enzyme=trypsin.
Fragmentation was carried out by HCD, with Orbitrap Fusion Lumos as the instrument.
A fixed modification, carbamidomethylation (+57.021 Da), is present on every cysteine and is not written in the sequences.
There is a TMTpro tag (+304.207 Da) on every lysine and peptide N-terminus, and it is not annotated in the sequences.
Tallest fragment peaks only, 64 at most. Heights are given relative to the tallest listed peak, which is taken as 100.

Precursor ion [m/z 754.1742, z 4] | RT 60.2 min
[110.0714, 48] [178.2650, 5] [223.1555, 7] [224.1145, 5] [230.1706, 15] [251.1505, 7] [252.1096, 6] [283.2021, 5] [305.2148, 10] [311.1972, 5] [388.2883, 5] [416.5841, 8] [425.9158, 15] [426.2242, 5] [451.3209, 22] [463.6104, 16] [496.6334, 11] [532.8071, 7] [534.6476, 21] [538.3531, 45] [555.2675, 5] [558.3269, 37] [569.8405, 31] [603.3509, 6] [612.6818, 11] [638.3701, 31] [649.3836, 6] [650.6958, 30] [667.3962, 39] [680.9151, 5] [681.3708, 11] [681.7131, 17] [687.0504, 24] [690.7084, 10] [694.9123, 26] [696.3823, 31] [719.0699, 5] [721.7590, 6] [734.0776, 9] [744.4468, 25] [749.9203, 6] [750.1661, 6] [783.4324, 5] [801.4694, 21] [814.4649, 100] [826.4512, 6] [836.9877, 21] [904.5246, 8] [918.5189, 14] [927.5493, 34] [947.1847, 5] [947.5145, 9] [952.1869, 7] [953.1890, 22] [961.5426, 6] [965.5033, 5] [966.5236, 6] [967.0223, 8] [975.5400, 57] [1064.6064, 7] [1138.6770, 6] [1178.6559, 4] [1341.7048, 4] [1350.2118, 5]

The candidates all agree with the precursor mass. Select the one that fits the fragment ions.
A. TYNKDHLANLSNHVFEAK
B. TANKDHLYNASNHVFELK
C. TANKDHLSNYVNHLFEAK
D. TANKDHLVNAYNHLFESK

D

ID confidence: 99%
Peak annotations: 814.46 (y4), 975.54 (b12^2+), 110.07 (imm(H)), 538.35 (y2), 667.40 (y3), 558.33 (b10^3+), 927.55 (y5), 696.38 (b13^3+), 569.84 (b5^2+), 638.37 (b6^2+), 650.70 (b12^3+), 694.91 (b7^2+), 744.45 (b8^2+), 451.32 (y1), 836.99 (b10^2+), 534.65 (b9^3+), 801.47 (b9^2+), 463.61 (b7^3+), 425.92 (b6^3+), 918.52 (b11^2+), 496.63 (b8^3+), 612.68 (b11^3+), 305.21 (whole tag), 734.08 (b14^3+), 967.02 (b12-NH3^2+), 1064.61 (y6), 251.15 (internal HL), 223.16 (internal HL-CO), 532.81 (y6^2+), 649.38 (y3-H2O), 750.17 (p-NH3^4+ 13C), 252.11 (internal NH), 1138.68 (b5), 749.92 (p-NH3^4+), 224.11 (internal NH-CO), 1341.70 (y8), 1178.66 (y7)